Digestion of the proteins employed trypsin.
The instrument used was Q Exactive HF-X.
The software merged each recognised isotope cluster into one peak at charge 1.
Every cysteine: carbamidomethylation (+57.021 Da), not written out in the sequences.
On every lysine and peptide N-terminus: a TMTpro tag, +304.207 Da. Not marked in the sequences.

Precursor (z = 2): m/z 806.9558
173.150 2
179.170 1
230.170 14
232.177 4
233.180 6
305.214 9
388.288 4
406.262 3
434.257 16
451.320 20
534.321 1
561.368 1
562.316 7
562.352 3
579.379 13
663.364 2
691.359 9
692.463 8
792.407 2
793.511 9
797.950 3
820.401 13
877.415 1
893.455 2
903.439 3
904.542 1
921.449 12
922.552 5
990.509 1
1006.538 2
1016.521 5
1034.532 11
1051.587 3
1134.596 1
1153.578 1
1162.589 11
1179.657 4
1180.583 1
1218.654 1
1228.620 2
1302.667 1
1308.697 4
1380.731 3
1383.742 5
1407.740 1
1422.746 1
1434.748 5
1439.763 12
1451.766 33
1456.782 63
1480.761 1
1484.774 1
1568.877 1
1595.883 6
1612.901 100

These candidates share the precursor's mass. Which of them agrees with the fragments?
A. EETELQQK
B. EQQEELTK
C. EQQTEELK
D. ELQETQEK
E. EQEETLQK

Option: E; peptide: EQEETLQK. Totals of matched b and y ions: 6 for A, 6 for B, 6 for C, 4 for D and 14 for E.

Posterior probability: 99%
Annotation: 451.320 -> y1, 579.379 -> y2, 692.463 -> y3, 793.511 -> y4, 922.552 -> y5, 1051.587 -> y6, 1179.657 -> y7, 434.257 -> b1, 562.316 -> b2, 691.359 -> b3, 820.401 -> b4, 921.449 -> b5, 1034.532 -> b6, 1162.589 -> b7, 561.368 -> y2-18, 562.352 -> y2-17, 904.542 -> y5-18, 903.439 -> b5-18, 1016.521 -> b6-18, 406.262 -> a1, 534.321 -> a2, 663.364 -> a3, 792.407 -> a4, 893.455 -> a5, 1006.538 -> a6, 1134.596 -> a7, 797.950 -> precursor-18^2, 1612.901 -> precursor, 305.214 -> whole tag